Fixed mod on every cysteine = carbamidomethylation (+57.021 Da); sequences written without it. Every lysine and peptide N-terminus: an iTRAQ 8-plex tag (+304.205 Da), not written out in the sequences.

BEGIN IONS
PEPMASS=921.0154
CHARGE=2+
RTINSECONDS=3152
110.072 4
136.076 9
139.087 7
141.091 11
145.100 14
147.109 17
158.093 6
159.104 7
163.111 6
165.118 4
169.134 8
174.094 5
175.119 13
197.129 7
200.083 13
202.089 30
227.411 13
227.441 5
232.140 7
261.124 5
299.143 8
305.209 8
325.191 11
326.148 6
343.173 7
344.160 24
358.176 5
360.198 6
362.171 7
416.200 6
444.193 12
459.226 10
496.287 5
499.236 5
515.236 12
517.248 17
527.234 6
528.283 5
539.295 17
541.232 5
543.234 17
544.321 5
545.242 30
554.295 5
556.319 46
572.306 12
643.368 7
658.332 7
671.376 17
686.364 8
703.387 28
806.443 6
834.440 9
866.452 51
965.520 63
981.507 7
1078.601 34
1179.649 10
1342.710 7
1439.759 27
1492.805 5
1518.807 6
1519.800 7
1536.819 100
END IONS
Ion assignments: 136.08: immonium Y; 158.09: y1-NH3; 175.12: y1; 232.14: y2; 305.21: whole tag; 343.17: y3-NH3; 344.16: internal-PYT-H2O; 360.20: y3; 362.17: internal-PYT; 539.30: y5-NH3; 556.32: y5; 686.36: y6-NH3; 703.39: y6; 866.45: y7; 965.52: y8; 1078.60: y9; 1179.65: y10; 1342.71: y11; 1439.76: y12
Match: PPYTIVYFPVQGR (99%)
Monoisotopic mass: 1840.0190 Da
Matched intensity: 43%
Backbone bonds with an ion: 11 of 12
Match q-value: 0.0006
Observed mass: 1840.016 Da
Residues the ladder does not order: P9-V10

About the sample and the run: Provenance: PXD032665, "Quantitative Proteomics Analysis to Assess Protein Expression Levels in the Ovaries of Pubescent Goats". The sample analysed here came from Capra hircus. The sample: strain: Anhui white goat; material: ovary; itraq mix: prepubertal and pubertal ovaries. Protease used: trypsin. These spectra were measured on Q Exactive HF.